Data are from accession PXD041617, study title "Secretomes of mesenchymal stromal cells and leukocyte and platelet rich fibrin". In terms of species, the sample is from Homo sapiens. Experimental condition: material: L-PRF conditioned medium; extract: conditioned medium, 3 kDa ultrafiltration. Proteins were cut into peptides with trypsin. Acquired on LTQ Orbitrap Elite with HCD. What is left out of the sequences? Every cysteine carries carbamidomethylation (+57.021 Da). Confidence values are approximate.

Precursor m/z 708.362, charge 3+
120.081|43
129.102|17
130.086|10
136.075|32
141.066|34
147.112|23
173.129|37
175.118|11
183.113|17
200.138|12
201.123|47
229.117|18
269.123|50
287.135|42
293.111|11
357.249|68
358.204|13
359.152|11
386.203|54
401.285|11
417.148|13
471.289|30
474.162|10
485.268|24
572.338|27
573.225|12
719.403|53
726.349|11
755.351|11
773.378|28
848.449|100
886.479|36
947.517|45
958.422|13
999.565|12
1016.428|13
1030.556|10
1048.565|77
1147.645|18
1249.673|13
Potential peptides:
1. GTQVVGSDMTVTVEFTNPLK (firm)
Modified residues: none
Bond coverage: 11 of 19
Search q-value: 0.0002
Source protein: Coagulation factor XIII A chain (F13A1, P00488)
Residues: 639-658
Taxon: Homo sapiens
Peaks accounted for: 120.08 immonium F, 129.10 y1-H2O, 130.09 y1-NH3, 141.07 b2-H2O, 147.11 y1, 173.13 TV-CO internal, 183.11 TV-H2O internal, 201.12 TV internal, 229.12 VE internal, 269.12 b3-H2O, 287.14 b3, 357.25 y3, 386.20 b4, 471.29 y4, 485.27 b5, 572.34 y5, 719.40 y6, 848.45 y7, 947.52 y8, 958.42 b10-H2O, 1030.56 y9-H2O, 1048.57 y9